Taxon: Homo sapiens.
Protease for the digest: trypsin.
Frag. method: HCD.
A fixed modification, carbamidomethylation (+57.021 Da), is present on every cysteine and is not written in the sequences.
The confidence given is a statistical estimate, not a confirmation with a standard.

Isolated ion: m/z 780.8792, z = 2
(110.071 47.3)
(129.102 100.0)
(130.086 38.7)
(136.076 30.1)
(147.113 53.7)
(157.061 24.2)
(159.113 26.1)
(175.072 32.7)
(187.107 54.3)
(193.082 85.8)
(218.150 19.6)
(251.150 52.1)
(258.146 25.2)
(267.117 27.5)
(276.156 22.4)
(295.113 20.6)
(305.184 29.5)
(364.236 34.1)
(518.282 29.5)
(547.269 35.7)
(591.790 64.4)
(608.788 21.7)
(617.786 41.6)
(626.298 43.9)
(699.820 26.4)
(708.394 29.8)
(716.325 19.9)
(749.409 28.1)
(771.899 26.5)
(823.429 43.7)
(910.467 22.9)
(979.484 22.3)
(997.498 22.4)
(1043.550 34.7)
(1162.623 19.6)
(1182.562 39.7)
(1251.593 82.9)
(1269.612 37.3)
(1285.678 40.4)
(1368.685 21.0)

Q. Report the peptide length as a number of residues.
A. It contains 16 residues.

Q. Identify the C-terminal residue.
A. S (serine).

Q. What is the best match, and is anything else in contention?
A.
  LHLGSSLDSSNASVSS - 99%

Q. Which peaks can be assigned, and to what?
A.
110.071 → imm H
159.113 → internal SV-CO
175.072 → y2-H2O
187.107 → internal SV
193.082 → y2
251.150 → b2
258.146 → internal LGS
364.236 → b3
547.269 → b11-H2O++
591.790 → b12++
626.298 → b13-H2O++
708.394 → b7
823.429 → b8
910.467 → b9
979.484 → b10-H2O
997.498 → b10
1182.562 → b12
1251.593 → b13-H2O
1269.612 → b13
1368.685 → b14

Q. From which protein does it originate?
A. Calcium/calmodulin-dependent protein kinase type 1D (CAMK1D, Q8IU85), residues 322 to 337.